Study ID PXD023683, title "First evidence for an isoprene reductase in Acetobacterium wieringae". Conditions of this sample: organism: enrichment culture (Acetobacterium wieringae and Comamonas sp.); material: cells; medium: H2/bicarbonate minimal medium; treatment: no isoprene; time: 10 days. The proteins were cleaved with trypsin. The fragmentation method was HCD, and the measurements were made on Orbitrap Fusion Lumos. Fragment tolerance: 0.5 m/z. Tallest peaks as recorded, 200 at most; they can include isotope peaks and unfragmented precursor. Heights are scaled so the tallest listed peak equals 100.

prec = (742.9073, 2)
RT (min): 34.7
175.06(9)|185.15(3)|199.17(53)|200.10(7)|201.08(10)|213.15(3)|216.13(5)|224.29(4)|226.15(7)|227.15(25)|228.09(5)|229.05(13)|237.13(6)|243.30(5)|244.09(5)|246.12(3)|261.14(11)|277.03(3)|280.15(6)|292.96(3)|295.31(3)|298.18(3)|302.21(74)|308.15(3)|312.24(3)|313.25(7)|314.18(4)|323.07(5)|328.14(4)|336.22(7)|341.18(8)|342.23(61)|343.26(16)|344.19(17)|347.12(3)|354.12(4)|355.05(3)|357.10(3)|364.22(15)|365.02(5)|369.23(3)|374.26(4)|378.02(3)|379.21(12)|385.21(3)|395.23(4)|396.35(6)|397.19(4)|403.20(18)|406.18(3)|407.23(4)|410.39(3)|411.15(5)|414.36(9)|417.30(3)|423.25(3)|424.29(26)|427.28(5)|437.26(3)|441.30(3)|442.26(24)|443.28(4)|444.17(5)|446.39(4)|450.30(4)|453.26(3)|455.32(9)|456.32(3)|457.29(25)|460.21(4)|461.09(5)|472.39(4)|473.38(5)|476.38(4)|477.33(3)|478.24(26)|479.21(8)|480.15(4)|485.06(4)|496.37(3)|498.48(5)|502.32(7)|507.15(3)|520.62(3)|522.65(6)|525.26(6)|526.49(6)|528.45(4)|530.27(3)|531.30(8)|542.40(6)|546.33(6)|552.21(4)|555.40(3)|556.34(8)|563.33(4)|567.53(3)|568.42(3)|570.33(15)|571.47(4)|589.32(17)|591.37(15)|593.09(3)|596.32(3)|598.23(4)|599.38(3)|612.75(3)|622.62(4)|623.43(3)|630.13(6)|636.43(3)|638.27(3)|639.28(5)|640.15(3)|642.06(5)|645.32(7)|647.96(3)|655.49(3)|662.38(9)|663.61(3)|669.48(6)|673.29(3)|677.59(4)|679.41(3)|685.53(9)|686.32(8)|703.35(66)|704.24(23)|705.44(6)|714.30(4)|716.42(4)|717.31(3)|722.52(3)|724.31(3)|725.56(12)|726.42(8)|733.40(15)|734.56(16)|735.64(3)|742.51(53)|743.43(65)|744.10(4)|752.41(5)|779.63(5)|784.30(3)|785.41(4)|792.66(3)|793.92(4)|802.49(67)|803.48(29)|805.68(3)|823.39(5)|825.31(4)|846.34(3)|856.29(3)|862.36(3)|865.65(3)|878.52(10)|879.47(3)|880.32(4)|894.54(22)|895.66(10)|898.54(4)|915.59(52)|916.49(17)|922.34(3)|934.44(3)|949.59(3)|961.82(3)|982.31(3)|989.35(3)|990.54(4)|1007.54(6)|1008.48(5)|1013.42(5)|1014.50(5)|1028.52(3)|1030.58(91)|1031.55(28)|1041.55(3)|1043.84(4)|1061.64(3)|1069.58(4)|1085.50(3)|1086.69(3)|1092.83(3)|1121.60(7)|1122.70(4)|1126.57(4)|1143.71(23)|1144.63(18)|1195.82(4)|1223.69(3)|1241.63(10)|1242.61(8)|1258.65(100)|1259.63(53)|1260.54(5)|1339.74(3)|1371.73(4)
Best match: IIDIDLVNSQQAR
Confidence: 99%
PTMs: none
Elemental formula: C63H109N19O22
Theoretical neutral mass: 1483.7995 Da
Share of listed intensity explained: 42%
Bonds covered: 12 of 12
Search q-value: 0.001
Order taken from the database: none
Interpreted peaks:
  175.06 y1+
  199.17 a2+
  227.15 b2+
  246.12 y2+
  342.23 b3+
  374.26 y3+
  427.28 a4+
  437.26 b4-H2O+
  455.32 b4+
  456.32 b4+ iso1
  502.32 y4+
  570.33 b5+
  571.47 b5+ iso1
  589.32 y5+
  703.35 y6+
  704.24 y6+ iso1
  802.49 y7+
  803.48 y7+ iso1
  878.52 b8-H2O+
  898.54 y8-NH3+
  915.59 y8+
  916.49 y8+ iso1
  1030.58 y9+
  1031.55 y9+ iso1
  1143.71 y10+
  1144.63 y10+ iso1
  1241.63 y11-NH3+
  1242.61 y11-NH3+ iso1
  1258.65 y11+
  1259.63 y11+ iso1
  1371.73 y12+